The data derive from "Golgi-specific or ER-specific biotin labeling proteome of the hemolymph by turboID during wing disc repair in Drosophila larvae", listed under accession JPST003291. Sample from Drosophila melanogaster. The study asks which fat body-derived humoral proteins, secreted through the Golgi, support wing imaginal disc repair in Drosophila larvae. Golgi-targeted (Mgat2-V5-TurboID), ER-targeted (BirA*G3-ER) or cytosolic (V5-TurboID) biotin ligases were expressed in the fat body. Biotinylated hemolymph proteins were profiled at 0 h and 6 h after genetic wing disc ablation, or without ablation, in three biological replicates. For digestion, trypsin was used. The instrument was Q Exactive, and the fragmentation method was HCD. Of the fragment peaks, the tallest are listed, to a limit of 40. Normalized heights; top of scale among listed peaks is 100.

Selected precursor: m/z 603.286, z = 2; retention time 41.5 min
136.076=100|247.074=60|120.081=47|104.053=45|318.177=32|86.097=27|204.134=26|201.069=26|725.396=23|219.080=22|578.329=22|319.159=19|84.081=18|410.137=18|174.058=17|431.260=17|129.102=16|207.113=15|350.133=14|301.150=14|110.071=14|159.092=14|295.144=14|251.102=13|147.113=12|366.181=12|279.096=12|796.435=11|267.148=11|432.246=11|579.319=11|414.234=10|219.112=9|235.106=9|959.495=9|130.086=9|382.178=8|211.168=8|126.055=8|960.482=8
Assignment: MDYAFFLNGK
Conf.: very high
Mods: none | Calculated mass: 1204.5587 Da | Share of listed intensity explained: 83% | Bond coverage: 8 of 9 | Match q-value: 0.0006 | Peptide ends: one end was not made by the enzyme | Order taken from the database: M1-D2
Explained peaks: 84.081 imm K-NH3; 86.097 imm L/I; 104.053 imm M; 120.081 imm F; 129.102 y1-H2O; 130.086 y1-NH3; 136.076 imm Y; 147.113 y1; 204.134 y2; 207.113 YA-CO internal; 219.080 a2; 219.112 AF internal; 235.106 YA internal; 247.074 b2; 251.102 DY-CO internal; 267.148 FF-CO internal; 279.096 DY internal; 295.144 FF internal; 301.150 y3-NH3; 318.177 y3; 350.133 DYA internal; 366.181 AFF internal; 382.178 YAF internal; 410.137 b3; 414.234 y4-NH3; 431.260 y4; 578.329 y5; 725.396 y6; 796.435 y7; 959.495 y8